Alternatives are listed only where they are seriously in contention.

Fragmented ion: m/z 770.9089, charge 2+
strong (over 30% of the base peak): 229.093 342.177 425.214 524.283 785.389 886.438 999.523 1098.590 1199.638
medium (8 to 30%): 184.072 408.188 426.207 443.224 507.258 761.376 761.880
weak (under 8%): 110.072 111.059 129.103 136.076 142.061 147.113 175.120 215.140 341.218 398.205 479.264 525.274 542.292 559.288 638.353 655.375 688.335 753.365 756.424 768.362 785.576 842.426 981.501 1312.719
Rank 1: (+57.02)-GNLTVLTPEGQAQR, 65%; other, 35%
Precursor neutral mass: 1539.803 Da
Assignments: y(1)+ 175.120; y(5)+ 559.288; y(6)+ 688.335; y(7)+ 785.389; y(8)+ 886.438; y(9)+ 999.523; y(10)+ 1098.590; y(11)+ 1199.638; y(12)+ 1312.719; b(2)+ 229.093; b(3)+ 342.177; b(4)+ 443.224; b(5)+ 542.292; b(6)+ 655.375; b(7)+ 756.424; y(7)-NH3+ 768.362; y(9)-H2O+ 981.501; b(4)-H2O+ 425.214; b(5)-H2O+ 524.283; b(6)-NH3+ 638.353; internal LT 215.140

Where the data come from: Sample from Scophthalmus maximus. Sample details: material: liver lipid droplets; time: 48 hours post-injection; treatment: PBS injection (control). The protease here was trypsin. Which instrument and fragmentation? Q Exactive HF and HCD.